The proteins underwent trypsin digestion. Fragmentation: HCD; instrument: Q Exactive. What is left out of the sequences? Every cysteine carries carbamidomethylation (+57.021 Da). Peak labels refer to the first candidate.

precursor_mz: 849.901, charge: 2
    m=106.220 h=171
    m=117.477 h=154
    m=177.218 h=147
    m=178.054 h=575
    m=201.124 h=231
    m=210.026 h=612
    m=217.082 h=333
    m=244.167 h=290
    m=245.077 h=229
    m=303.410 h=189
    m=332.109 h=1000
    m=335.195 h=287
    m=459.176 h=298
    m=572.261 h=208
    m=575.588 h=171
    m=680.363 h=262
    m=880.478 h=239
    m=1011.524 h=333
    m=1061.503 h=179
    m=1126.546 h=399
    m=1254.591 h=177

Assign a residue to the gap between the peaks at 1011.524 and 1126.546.
The separation is 115.022, consistent with aspartate (D) at residue mass 115.027.

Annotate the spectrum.
y3 +STK (335.20), y6 +MTL (680.36), y8 +SL (880.48), y9 +M (1011.52), y10 +D (1126.55), y11 +Q (1254.59), b2 +SE (217.08), b3 +D (332.11), int(SL) (201.12), int(ED) (245.08)

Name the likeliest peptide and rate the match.
SEDLQDMSLMTLSTK
Assignment confidence: almost certain, 99%

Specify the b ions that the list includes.
b2 and b3.

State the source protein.
Protein-arginine deiminase type-4 (PADI4, Q9UM07), residues 174 to 188.